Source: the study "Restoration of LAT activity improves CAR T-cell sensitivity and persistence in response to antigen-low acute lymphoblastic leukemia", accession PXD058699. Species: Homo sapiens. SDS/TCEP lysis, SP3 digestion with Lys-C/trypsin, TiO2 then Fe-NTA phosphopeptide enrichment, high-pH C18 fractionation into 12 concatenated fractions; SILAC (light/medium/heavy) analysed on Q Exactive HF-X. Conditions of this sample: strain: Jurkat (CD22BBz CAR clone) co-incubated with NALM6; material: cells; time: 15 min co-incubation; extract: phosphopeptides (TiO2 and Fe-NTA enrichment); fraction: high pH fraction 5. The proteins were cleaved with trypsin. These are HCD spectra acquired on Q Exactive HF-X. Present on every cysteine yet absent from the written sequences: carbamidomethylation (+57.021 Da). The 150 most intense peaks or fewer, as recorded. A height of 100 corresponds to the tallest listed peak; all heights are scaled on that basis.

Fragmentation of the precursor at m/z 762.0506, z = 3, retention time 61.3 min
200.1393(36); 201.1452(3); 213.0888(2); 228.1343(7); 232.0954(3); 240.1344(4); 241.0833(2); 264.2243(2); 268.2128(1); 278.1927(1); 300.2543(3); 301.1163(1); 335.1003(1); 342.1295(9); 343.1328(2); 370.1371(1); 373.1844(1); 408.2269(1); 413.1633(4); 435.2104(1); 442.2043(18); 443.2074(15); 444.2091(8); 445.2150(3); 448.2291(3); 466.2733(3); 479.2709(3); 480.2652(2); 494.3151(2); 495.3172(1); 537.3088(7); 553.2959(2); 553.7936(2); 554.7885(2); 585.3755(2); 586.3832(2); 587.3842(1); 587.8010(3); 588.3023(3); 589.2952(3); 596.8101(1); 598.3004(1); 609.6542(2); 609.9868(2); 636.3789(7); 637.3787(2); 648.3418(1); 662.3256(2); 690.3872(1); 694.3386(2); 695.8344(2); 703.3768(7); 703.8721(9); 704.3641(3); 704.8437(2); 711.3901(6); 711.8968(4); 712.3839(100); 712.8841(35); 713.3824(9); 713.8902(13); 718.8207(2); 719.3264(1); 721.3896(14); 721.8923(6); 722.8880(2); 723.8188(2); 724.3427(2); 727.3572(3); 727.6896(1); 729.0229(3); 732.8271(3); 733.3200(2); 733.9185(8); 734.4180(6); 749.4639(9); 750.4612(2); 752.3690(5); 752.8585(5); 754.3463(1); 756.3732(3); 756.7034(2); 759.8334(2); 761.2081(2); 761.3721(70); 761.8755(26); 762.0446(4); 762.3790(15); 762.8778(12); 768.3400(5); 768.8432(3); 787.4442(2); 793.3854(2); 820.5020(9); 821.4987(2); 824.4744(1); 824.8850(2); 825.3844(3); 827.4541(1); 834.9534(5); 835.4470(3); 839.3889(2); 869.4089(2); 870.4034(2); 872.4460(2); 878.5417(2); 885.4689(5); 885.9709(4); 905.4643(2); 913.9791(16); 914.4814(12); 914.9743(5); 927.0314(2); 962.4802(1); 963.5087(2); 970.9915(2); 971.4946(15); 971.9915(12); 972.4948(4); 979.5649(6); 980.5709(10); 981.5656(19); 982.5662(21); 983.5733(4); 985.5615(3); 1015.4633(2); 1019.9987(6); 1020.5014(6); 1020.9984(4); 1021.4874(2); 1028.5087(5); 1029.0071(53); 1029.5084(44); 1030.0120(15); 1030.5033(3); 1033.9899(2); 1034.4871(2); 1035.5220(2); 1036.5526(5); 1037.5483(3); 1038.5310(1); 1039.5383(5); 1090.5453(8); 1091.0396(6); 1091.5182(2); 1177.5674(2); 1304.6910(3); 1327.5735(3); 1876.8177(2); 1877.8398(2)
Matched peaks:
466.27: y4
537.31: y5
636.38: y6
749.46: y7
820.50: y8
1304.69: y12
733.92: y13(2+)
834.95: y15(2+)
885.47: y16(2+)
913.98: y17(2+)
971.49: y18(2+)
1029.01: y19(2+)
228.13: b2
1327.57: b12
732.83: b13(2+)
768.34: b14(2+)
824.89: b15(2+)
905.46: y17-17(2+)
962.48: y18-18(2+)
1020.00: y19-18(2+)
723.82: b13-18(2+)
759.83: b14-17(2+)
200.14: a2
756.37: precursor-17(3+)
201.15: a2 isotope
637.38: y6 isotope
734.42: y13(2+) isotope
750.46: y7 isotope
756.70: precursor-17(3+) isotope
768.84: b14(2+) isotope
821.50: y8 isotope
825.38: b15(2+) isotope
885.97: y16(2+) isotope
914.48: y17(2+) isotope
971.99: y18(2+) isotope
972.49: y18(2+) 2nd isotope
1020.50: y19-18(2+) isotope
1021.00: y19-18(2+) 2nd isotope
1029.51: y19(2+) isotope
1030.01: y19(2+) 2nd isotope
First choice: NIDDGTSDR(+6)PYSHALVAGIDR(+6) (confident)
Monoisotopic mass: 2283.1282 Da
Precursor error: +0.8 ppm
Share of listed intensity explained: 34%
Bond coverage: 13 of 20
From protein: Large ribosomal subunit protein eL27 (RPL27, P61353)
Position in protein: 28-48